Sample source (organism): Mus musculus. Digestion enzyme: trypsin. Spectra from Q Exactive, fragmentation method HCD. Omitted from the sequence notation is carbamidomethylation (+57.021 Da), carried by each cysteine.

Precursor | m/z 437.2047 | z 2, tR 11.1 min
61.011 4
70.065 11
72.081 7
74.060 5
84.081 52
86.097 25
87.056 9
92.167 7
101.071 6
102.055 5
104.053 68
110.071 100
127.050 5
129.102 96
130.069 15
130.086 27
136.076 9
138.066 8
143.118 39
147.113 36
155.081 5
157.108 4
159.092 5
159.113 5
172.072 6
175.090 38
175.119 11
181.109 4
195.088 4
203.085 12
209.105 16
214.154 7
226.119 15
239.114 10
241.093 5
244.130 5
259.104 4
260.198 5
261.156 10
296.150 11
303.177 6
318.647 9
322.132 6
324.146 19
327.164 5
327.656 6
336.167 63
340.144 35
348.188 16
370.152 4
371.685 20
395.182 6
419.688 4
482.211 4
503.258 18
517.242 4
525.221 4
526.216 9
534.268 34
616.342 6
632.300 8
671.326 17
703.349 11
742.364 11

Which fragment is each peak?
[(147.113, "y(1)"), (261.156, "y(2)"), (348.188, "y(3)"), (534.268, "y(4)"), (671.326, "y(5)"), (336.167, "y(5)^2"), (742.364, "y(6)"), (371.685, "y(6)^2"), (203.085, "b(2)"), (340.144, "b(3)"), (129.102, "y(1)-H2O"), (130.086, "y(1)-NH3"), (244.130, "y(2)-NH3"), (517.242, "y(4)-NH3"), (327.164, "y(5)-H2O^2"), (327.656, "y(5)-NH3^2"), (322.132, "b(3)-H2O"), (175.090, "a(2)"), (181.109, "internal AH-CO"), (209.105, "internal AH"), (296.150, "internal HW-CO"), (324.146, "internal HW"), (395.182, "internal AHW"), (525.221, "internal HWSN"), (84.081, "immonium K-NH3"), (87.056, "immonium N"), (104.053, "immonium M"), (110.071, "immonium H"), (159.092, "immonium W")]

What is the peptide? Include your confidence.
MAHWSNK
Estimated confidence: confident, 99%

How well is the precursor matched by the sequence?
Compared with the calculated m/z (437.2054), the error amounts to -1.7 ppm.

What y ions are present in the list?
y1, y2, y3, y4, y5 and y6.

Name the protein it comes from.
Glutathione S-transferase Mu 1 (Gstm1, P10649), residues 212 to 218.

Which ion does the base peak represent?
m/z 110.071 represents immonium H, namely the immonium ion of histidine.